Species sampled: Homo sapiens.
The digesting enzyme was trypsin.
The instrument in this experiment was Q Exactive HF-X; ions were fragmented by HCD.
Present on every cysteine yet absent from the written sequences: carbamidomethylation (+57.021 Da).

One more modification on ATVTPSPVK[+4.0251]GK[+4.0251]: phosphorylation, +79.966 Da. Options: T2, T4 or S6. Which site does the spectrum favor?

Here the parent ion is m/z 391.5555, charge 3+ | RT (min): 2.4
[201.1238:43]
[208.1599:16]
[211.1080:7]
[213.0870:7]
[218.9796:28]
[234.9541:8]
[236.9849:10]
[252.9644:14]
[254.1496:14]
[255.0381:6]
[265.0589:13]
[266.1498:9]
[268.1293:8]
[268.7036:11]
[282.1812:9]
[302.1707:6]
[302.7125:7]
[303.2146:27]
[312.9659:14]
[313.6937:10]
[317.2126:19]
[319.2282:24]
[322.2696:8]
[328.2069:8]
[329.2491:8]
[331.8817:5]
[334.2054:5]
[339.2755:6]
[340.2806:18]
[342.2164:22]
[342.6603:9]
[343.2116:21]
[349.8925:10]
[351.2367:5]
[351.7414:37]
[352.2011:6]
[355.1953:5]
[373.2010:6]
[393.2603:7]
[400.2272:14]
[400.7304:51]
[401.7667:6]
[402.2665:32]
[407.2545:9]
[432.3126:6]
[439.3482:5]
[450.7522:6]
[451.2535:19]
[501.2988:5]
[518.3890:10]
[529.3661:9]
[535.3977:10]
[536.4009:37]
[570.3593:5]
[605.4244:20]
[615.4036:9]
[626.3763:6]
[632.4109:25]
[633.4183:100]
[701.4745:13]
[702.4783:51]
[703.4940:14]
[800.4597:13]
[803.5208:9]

y(6)++ at 352.2011, y(7)++ at 400.7304 and y(7) at 800.4597 will fit S6 but will not fit T4. S6 fits y(7)++ at 400.7304, y(8)++ at 451.2535 and y(7) at 800.4597; the alternative, T2, fails to. The location is S6: ATVTPS[+79.9663]PVK[+4.0251]GK[+4.0251].

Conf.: 99%
Ions assigned: y(2) (208.1599) | b(3)-H2O (254.1496) | y(5)++ (268.7036) | TVT internal (302.1707) | y(6)-H3PO4++ (303.2146) | y(3)-H2O (322.2696) | PVK[+4.0251] internal (329.2491) | y(3) (340.2806) | y(7)-H3PO4++ (351.7414) | y(6)++ (352.2011) | b(4)-H2O (355.1953) | y(7)++ (400.7304) | y(8)-H3PO4++ (402.2665) | y(4) (439.3482) | y(8)++ (451.2535) | y(5) (536.4009) | y(6)-H3PO4 (605.4244) | y(7)-H3PO4 (702.4783) | y(7) (800.4597) | y(8)-H3PO4 (803.5208)